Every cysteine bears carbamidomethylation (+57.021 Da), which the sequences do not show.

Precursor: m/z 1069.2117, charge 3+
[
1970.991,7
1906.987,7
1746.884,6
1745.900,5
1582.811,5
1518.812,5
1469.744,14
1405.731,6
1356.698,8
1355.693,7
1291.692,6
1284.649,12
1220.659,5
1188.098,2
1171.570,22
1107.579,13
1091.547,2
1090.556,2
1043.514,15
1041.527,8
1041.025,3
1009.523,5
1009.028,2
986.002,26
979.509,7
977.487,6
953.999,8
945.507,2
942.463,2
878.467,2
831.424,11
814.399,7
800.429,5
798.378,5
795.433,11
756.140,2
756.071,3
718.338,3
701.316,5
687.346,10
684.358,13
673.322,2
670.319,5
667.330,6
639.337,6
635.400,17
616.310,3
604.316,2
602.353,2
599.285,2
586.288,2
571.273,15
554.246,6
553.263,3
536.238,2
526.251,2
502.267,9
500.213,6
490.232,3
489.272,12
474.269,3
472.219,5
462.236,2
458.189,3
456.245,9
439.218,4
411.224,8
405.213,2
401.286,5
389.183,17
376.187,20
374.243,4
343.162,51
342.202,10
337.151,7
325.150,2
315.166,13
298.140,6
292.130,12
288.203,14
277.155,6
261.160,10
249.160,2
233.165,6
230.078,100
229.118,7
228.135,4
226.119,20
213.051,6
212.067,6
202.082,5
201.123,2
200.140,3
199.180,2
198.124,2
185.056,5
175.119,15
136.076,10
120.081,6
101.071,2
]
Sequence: DNIIDLFLYQPQYLNAIQTM[Oxidation]CPHILR [firm, 99%]
Formula: C145H225N37O41S2
Error: +1.0 ppm
Share of listed intensity explained: 86%
Bond coverage: 21 of 25
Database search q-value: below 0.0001
From protein: Eukaryotic translation initiation factor 3 subunit E (EIF3E, P60228)
Position in protein: 230-255
Observed mass: 3204.613 Da
Order not fixed by the main ion series: D1-N2, L8-Y9, P11-Q12, P22-H23
Assignments:
230.078 → b2
343.162 → b3
986.002 → y16^2
1171.570 → y9
226.119 → int QP
376.187 → int DLF
389.183 → int YQP
635.400 → y5
571.273 → b5
1043.514 → y8
175.119 → y1
1469.744 → y12
288.203 → y2
1107.579 → b9
684.358 → b6
315.166 → a3
1284.649 → y10
489.272 → int IDLF
292.130 → int YQ
831.424 → b7
795.433 → y6
342.202 → int IID
687.346 → int PQYLNA
261.160 → y4-NH3^2
136.076 → imm. Y
456.245 → b4
502.267 → int LYQP
1041.527 → y17-NH3^2
953.999 → y16-CH4SO^2
1356.698 → y11+i
1355.693 → y11
814.399 → b7-NH3
1906.987 → y16-CH4SO
979.509 → y8-CH4SO
229.118 → int ID
1970.991 → y16
667.330 → b6-NH3
1405.731 → y12-CH4SO
120.081 → imm. F
213.051 → b2-NH3
554.246 → b5-NH3
277.155 → int LY
1291.692 → y11-CH4SO
977.487 → y16-NH3^2
212.067 → b2-H2O
401.286 → y3
1518.812 → y13-CH4SO
202.082 → a2
1220.659 → y10-CH4SO
1745.900 → y14
1582.811 → y13
374.243 → int LFL
228.135 → int NI
439.218 → b4-NH3
616.310 → int PQYLN
1041.025 → y17-H2O^2
490.232 → int IQTM[Oxidation]
200.140 → int NI-CO
553.263 → b5-H2O
942.463 → y7
249.160 → int LY-CO
878.467 → y7-CH4SO
101.071 → imm. Q
462.236 → int YLNA
1188.098 → y19^2
325.150 → b3-H2O
201.123 → int ID-CO
586.288 → y9^2
1090.556 → b9-NH3
198.124 → int QP-CO
405.213 → int LYQ

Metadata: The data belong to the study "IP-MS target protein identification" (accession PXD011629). The sample: material: SDS-PAGE gel band of immunoprecipitate; treatment: immunoprecipitation with monoclonal antibody; extract: antibody pull-down, in-gel digest. The digest was prepared with trypsin. Fragmentation was carried out by HCD.